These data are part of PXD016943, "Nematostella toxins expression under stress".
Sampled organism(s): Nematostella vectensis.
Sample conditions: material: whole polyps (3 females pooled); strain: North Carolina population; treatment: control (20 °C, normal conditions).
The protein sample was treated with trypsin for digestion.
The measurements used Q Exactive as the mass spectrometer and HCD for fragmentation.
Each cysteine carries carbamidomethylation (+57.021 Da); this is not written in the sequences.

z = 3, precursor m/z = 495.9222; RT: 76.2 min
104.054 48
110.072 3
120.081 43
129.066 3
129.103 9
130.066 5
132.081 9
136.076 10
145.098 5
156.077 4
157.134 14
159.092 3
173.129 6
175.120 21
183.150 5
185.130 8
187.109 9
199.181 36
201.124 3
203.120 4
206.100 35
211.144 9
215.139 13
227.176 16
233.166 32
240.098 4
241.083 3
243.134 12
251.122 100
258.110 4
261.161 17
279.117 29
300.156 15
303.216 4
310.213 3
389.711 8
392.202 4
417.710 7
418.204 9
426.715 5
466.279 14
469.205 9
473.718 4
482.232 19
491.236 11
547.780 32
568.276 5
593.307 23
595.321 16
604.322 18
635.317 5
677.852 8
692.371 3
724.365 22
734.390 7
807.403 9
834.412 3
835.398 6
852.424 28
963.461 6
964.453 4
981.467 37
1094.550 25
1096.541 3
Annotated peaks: 251.122 a2 | 104.054 M immonium | 120.081 F immonium | 981.467 y7 | 199.181 int(IL-28) | 547.780 y8(2+) | 233.166 int(FI-28) | 279.117 b2 | 852.424 y6 | 1094.550 y8 | 724.365 y5 | 175.120 y1 | 482.232 y7-18(2+) | 604.322 y9(2+) | 261.161 int(FI) | 595.321 y4 | 227.176 int(IL) | 466.279 y3 | 215.139 int(LE-28) | 243.134 int(LE) | 491.236 y7(2+) | 136.076 Y immonium | 418.204 y6-17(2+) | 677.852 y10(2+) | 417.710 y6-18(2+) | 963.461 y7-18 | 835.398 y6-17 | 426.715 y6(2+) | 303.216 y2 | 240.098 int(EQ-18) | 258.110 int(EQ) | 392.202 b3 | 834.412 y6-18
Matches: {"MFILEQEEYKR": "99%"}
Error: +7.7 ppm
Matched intensity: 74%
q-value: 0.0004
From protein: Uncharacterized protein (NEMVEDRAFT_v1g93924, A7RUG0)
Organism: Nematostella vectensis
Stretches of unproven order: none